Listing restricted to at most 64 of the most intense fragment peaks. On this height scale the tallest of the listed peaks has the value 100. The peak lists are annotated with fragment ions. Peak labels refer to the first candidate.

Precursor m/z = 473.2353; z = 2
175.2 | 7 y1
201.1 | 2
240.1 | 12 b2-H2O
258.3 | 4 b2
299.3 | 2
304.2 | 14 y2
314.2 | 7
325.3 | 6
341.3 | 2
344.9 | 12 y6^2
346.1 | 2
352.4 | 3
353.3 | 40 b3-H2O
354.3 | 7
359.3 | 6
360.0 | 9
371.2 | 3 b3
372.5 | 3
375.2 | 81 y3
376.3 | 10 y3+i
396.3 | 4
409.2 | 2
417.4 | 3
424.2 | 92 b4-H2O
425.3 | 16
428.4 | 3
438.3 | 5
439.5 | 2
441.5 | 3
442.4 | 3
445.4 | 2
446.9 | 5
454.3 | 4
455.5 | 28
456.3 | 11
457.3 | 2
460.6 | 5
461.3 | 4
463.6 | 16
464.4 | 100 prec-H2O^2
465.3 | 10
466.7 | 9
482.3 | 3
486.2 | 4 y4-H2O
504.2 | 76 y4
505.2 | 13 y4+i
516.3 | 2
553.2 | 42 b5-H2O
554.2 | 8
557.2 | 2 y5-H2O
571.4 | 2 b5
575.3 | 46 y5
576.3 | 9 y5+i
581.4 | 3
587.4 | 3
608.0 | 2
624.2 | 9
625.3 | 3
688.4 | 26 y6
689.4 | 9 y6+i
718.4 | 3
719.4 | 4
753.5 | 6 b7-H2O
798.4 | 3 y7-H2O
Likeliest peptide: EQLAEAER, high, 99%
Mods: none
Molecular formula: C38H64N12O16
Calculated monoisotopic mass: 944.4563 Da
Precursor error: -0.3 ppm
Cleavages seen: 6 of 7
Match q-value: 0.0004
Neutral mass: 944.456 Da
Residues the ladder does not order: E1-Q2

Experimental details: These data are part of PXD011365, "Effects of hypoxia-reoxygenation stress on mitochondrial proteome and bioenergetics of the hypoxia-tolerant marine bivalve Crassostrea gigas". Material from Magallana gigas was analysed. Sample details: material: gill mitochondria; extract: phosphoprotein-enriched mitochondrial proteins. The protease used was trypsin. Fragment masses are of low resolution, good to about 0.5 m/z.